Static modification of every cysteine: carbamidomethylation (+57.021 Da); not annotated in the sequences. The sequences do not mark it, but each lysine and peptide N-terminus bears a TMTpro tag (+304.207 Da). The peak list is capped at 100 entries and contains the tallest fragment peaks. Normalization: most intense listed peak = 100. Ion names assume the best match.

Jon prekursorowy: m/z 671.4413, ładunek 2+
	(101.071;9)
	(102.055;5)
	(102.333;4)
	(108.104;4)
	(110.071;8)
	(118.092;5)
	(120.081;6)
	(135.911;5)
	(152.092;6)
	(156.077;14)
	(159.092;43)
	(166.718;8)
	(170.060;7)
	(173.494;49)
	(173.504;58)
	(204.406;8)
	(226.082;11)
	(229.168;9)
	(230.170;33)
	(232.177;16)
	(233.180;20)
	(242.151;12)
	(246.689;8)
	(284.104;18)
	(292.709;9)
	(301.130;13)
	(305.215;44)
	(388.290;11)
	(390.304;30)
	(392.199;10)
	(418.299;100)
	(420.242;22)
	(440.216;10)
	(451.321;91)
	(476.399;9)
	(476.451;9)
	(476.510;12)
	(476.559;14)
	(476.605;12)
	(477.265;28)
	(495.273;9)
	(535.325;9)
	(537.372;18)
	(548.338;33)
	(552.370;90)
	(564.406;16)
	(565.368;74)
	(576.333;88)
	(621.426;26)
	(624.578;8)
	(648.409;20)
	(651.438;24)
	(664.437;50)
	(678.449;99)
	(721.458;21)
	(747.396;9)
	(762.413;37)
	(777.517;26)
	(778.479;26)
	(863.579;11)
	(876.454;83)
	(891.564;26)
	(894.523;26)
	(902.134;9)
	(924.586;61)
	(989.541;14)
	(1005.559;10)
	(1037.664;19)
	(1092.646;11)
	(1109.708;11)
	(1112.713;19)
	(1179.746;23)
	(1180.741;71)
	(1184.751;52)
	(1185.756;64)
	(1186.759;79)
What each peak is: 451.321 [y1 +K]; 564.406 [y2 +I]; 621.426 [y3 +G]; 678.449 [y4 +G]; 777.517 [y5 +V]; 924.586 [y6 +F]; 418.299 [b1 +L]; 565.368 [b2 +F]; 664.437 [b3 +V]; 721.458 [b4 +G]; 778.479 [b5 +G]; 891.564 [b6 +I]; 390.304 [a1]; 537.372 [a2]; 120.081 [imm(F)]; 305.215 [whole tag]
First choice: LFVGGIK
Estimated confidence: possible, 55%
Alternatives: IFVGGIK, unlikely, 30%; LFVGGLK, unlikely, 15%

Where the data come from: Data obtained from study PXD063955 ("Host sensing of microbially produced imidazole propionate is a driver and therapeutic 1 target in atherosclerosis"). Organism: Mus musculus. Protease used: trypsin. Acquired on Orbitrap Fusion with HCD.